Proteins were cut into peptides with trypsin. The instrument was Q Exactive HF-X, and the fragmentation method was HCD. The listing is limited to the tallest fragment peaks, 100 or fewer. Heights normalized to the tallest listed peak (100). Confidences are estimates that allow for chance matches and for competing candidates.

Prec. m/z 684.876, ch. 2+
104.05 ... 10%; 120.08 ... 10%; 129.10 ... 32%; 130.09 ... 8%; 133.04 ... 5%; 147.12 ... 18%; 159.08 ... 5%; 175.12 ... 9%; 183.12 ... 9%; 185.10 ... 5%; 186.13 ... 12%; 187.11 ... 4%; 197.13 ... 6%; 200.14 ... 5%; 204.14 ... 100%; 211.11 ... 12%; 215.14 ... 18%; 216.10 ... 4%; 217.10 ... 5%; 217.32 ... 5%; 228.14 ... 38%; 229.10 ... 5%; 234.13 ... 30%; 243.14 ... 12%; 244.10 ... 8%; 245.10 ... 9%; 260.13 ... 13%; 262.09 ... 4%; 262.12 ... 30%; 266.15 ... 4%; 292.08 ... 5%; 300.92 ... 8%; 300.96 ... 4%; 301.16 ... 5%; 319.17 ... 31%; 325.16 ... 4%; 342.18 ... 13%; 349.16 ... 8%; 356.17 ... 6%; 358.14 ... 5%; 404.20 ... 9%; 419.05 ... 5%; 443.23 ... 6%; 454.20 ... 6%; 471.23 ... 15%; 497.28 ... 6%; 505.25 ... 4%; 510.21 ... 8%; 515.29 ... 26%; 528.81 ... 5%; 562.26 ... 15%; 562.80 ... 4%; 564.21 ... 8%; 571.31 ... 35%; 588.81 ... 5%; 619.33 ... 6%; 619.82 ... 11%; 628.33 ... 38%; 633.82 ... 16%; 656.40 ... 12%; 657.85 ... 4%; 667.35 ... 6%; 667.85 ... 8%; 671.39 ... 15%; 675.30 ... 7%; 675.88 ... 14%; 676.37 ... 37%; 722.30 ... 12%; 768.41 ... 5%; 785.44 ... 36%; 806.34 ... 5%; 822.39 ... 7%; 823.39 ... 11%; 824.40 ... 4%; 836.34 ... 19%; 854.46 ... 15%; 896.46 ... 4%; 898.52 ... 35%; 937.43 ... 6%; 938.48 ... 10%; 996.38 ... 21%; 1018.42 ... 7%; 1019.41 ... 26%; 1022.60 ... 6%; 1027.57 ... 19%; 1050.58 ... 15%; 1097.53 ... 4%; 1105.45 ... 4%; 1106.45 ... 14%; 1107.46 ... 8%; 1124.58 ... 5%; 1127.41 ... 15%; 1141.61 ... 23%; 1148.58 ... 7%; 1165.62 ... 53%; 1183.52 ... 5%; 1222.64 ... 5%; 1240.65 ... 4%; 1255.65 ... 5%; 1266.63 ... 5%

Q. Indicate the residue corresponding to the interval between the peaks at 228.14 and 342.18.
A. The spacing comes out at 114.04. That corresponds to asparagine (N), residue mass 114.04.

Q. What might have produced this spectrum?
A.
* LNNELNRPVDGK, probability 0.99

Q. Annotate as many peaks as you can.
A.
147.12 y1
204.14 y2
319.17 y3
515.29 y5
671.39 y6
785.44 y7
898.52 y8
1027.57 y9
1141.61 y10
571.31 y10++
1255.65 y11
628.33 y11++
228.14 b2
342.18 b3
471.23 b4
854.46 b7
1050.58 b9
1165.62 b10
1222.64 b11
129.10 y1-H2O
130.09 y1-NH3
186.13 y2-H2O
187.11 y2-NH3
301.16 y3-H2O
497.28 y5-H2O
768.41 y7-NH3
1124.58 y10-NH3
562.80 y10-NH3++
619.33 y11-H2O++
619.82 y11-NH3++
211.11 b2-NH3
325.16 b3-NH3
454.20 b4-NH3
1148.58 b10-NH3
200.14 a2
443.23 a4
1022.60 a9
676.37 p-NH3++
197.13 internal-PV
215.14 internal-EL-CO
216.10 internal-NE-CO
229.10 internal-NN
243.14 internal-EL
244.10 internal-NE
358.14 internal-NNE

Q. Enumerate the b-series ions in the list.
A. b2, b3, b4, b7, b9, b10 and b11.

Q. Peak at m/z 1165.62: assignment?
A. m/z 1165.62: b10, the first 10 residues (LNNELNRPVD), charge 1+.

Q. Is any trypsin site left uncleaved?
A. The peptide contains none.

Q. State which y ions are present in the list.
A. y1, y2, y3, y5, y6, y7, y8, y9, y10 and y11.